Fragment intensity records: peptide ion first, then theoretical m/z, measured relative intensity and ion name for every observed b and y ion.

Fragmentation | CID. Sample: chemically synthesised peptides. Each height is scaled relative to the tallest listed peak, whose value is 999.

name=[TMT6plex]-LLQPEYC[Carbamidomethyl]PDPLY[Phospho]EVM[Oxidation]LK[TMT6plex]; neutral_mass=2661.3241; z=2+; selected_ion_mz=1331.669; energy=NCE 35
M/Z;Int.;label
1345.666;999;b9+
584.397;869;b3+
1133.586;549;b7+
1317.673;460;y8+
973.556;400;b6+
1529.752;340;y10+
810.492;280;b5+
456.338;180;b2+
489.360;100;y2+
1852.846;100;y12+
1039.974;90;y14++
1220.620;90;y7+
1981.889;90;y13+
636.395;80;y3+
1432.700;80;y9+
1689.783;80;y11+
1555.803;70;b11+
376.276;60;y1+
1927.875;60;b13+
1107.536;50;y6+
1160.546;50;y16++
735.464;40;y4+
864.506;40;y5+
991.448;40;y13++
1104.004;40;y15++
1230.639;40;b8+
1798.832;40;b12+
681.450;30;b4+
716.853;20;y9++
926.927;20;y12++
1442.719;20;b10+
845.395;10;y11++

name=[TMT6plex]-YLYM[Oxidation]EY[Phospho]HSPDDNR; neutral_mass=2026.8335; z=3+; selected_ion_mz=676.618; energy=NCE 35
M/Z;Int.;label
870.347;999;b11++
289.162;450;y2+
616.269;380;y5+
812.833;270;b10++
706.793;240;b8++
663.277;230;b7++
703.301;210;y6+
404.189;130;y3+
542.198;120;y8++
945.459;120;b5+
669.381;90;b3+
927.368;90;b12++
506.318;70;b2+
840.359;70;y7+
1188.489;70;b6+
816.416;50;b4+
420.683;40;y7++
519.216;30;y4+
606.719;30;y9++
755.320;30;b9++
761.769;30;y11++
818.311;30;y12++
393.234;20;b1+

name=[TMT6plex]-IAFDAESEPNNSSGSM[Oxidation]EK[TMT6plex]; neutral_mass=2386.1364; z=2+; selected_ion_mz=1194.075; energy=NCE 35
M/Z;Int.;label
1092.541;999;b8+
676.387;958;b4+
1295.610;916;y10+
876.466;458;b6+
1711.764;416;y14+
1511.685;250;y12+
963.498;208;b7+
1648.765;208;b14+
747.424;166;b5+
414.291;125;b2+
561.360;125;b3+
376.276;83;y1+
796.407;83;y5+
883.439;83;y6+
970.471;83;y7+
1084.514;83;y8+
1417.680;83;b11+
1424.652;83;y11+
1504.712;83;b12+
1640.727;83;y13+
343.254;42;b1+
505.318;42;y2+
1303.637;42;b10+
1591.744;42;b13+

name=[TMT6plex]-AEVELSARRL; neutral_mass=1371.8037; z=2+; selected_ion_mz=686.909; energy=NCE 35
M/Z;Int.;label
621.362;999;b9++
658.361;100;b4+
529.318;60;b3+
430.250;50;b2+
715.457;50;y6+
1085.615;50;b8+
543.311;40;b8++
943.568;40;y8+
288.203;20;y2+
771.445;20;b5+
301.207;10;b1+
472.288;10;y8++
602.373;10;y5+
858.477;10;b6+
929.514;10;b7+

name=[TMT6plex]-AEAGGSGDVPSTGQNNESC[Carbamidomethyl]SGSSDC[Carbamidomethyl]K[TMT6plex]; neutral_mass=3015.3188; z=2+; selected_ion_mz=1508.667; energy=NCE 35
M/Z;Int.;label
874.410;999;b8+
973.479;400;b9+
536.306;180;y2+
1216.514;160;y9+
1758.722;90;y14+
969.451;60;y7+
1443.691;60;b14+
1459.599;60;y11+
1573.642;60;y12+
1800.820;60;b17+
882.419;50;y6+
1129.482;50;y8+
1345.556;50;y10+
1859.770;50;y15+
501.287;40;b3+
558.308;40;b4+
702.362;40;b6+
1157.564;40;b11+
1557.734;40;b15+
430.250;30;b2+
615.330;30;b5+
738.365;30;y4+
759.383;30;b7+
1022.431;30;y17++
1258.611;30;b12+
1671.777;30;b16+
1946.802;30;y16+
651.333;20;y3+
825.397;20;y5+
1070.532;20;b10+
1315.633;20;b13+
1887.852;20;b18+
1701.701;10;y13+

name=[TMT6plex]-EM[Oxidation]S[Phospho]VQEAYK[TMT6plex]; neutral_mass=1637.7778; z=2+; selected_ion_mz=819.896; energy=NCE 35
M/Z;Int.;label
739.419;999;y4+
610.376;90;y3+
966.546;70;y6+
772.315;60;b4+
867.477;60;y5+
376.276;40;y1+
539.339;40;y2+
1029.416;30;b6+
1263.517;30;b8+
359.213;20;b1+
900.374;20;b5+
1100.453;20;b7+
506.248;10;b2+
1133.544;10;y7+

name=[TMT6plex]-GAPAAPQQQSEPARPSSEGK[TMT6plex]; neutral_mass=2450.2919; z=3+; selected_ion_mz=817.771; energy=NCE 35
M/Z;Int.;label
1047.542;999;y18++
579.327;410;y9++
597.356;240;b5+
927.979;240;y15++
833.457;200;y6+
1010.008;190;b18++
358.229;170;b2+
526.319;140;b4+
1294.659;140;b11+
963.498;130;y16++
433.297;120;y2+
1083.061;90;y19++
1038.519;80;b19++
287.192;70;b1+
1157.648;70;y9+
999.016;60;y17++
751.394;40;y12++
809.929;40;b14++
687.365;30;y11++
822.467;30;b7+
950.526;30;b8+
455.282;20;b3+
495.283;20;y7++
562.340;20;y3+
643.849;20;y10++
649.372;20;y4+
1078.584;20;b9+
1373.722;20;y11+
1854.951;20;y15+
376.276;10;y1+
736.404;10;y5+
879.453;10;y14++
901.971;10;b16++
945.487;10;b17++
1165.616;10;b10+
1462.749;10;b13+

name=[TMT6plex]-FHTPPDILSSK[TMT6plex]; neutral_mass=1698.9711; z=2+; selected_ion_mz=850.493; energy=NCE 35
M/Z;Int.;label
1085.640;999;y8+
615.345;360;b3+
776.508;330;y5+
514.298;230;b2+
924.478;190;b6+
1186.688;180;y9+
377.239;170;b1+
543.324;110;y8++
550.340;90;y3+
1323.747;90;y10+
988.588;70;y7+
663.424;60;y4+
891.535;60;y6+
1324.710;50;b10+
376.276;40;y1+
463.308;40;y2+
662.377;30;y10++
1150.646;30;b8+
1037.562;20;b7+

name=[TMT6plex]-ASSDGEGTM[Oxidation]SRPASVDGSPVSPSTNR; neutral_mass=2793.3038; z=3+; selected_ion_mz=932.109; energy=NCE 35
M/Z;Int.;label
897.412;999;b16++
1001.501;909;y10+
590.298;250;b4+
1103.014;240;y22++
776.362;90;b6+
1116.528;90;y11+
857.448;60;y8+
1009.982;60;y20++
1470.718;50;y15+
839.899;40;b15++
969.439;40;b18++
662.804;30;b11++
1111.016;30;b21++
1310.603;30;b25++
301.207;20;b1+
574.294;20;y5+
661.326;20;y6+
790.365;20;b14++
1067.500;20;b20++
1215.596;20;y12+
1247.559;20;y25++
388.239;10;b2+
390.210;10;y3+
475.271;10;b3+
813.913;10;y16++
944.480;10;y9+
1160.527;10;y23++
1203.058;10;b23++
1302.628;10;y13+

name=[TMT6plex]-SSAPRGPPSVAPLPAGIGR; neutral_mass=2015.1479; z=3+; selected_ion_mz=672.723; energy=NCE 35
M/Z;Int.;label
723.917;999;b13++
618.849;927;b11++
780.473;811;y8+
836.473;579;b16++
851.510;478;y9+
570.336;449;y6+
921.525;405;b18++
771.449;333;y16++
475.271;319;b3+
583.330;304;b10++
644.872;304;y14++
807.962;290;b15++
850.484;261;y18++
616.362;246;y13++
806.968;232;y17++
364.716;145;b5++
533.796;145;b9++
728.425;145;b5+
473.283;130;y5+
893.015;130;b17++
950.578;130;y10+
1288.737;130;y14+
393.227;116;b6++
475.793;101;y10++
519.309;101;y11++
572.324;101;b4+
772.443;101;b14++
1134.663;101;y12+
404.234;87;b2+
1231.716;87;y13+
1236.690;87;b11+
683.420;72;y7+
490.280;58;b8++
567.835;58;y12++
722.923;58;y15++
882.500;58;b7+
1037.610;58;y11+
317.202;43;b1+
390.740;43;y8++
402.246;43;y4+
441.753;43;b7++
285.672;29;y6++
342.214;29;y7++
345.224;29;y3+
785.447;29;b6+
1066.584;29;b9+
1165.653;29;b10+
1446.827;29;b13+
426.259;14;y9++
667.375;14;b12++
979.552;14;b8+

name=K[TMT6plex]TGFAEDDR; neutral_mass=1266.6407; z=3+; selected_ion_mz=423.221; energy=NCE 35
M/Z;Int.;label
367.724;999;b5++
534.215;749;y4+
405.173;709;y3+
605.253;699;y5+
303.130;679;y5++
516.334;470;b3+
332.205;410;b4++
376.664;340;y6++
663.403;280;b4+
459.313;250;b2+
432.245;200;b6++
290.146;80;y2+
489.758;80;b7++
230.160;60;b2++
267.611;60;y4++
175.119;50;y1+
547.272;50;b8++
258.671;30;b3++
734.440;30;b5+
455.699;20;y8++
752.321;20;y6+
809.342;20;y7+

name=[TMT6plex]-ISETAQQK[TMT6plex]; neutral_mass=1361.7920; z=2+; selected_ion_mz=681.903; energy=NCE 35
M/Z;Int.;label
1020.552;999;y7+
804.478;539;y5+
660.377;509;b4+
376.276;430;y1+
559.329;430;b3+
703.430;430;y4+
504.334;420;y2+
343.254;370;b1+
632.393;370;y3+
731.414;290;b5+
859.472;280;b6+
987.531;260;b7+
933.520;230;y6+
430.286;210;b2+
510.780;80;y7++
402.742;10;y5++

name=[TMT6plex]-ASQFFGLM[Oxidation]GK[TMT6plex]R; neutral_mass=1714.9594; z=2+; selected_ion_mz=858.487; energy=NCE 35
M/Z;Int.;label
810.435;999;b5+
663.366;888;b4+
906.539;777;y6+
516.298;721;b3+
1541.855;721;b10+
980.540;666;b7+
1200.676;666;y8+
589.398;555;y3+
771.431;555;b10++
1053.608;555;y7+
1415.767;500;y10+
301.207;389;b1+
708.387;389;y10++
1127.576;389;b8+
388.239;333;b2+
736.434;333;y4+
867.456;333;b6+
1328.735;222;y9+
532.377;111;y2+
600.842;111;y8++
664.871;111;y9++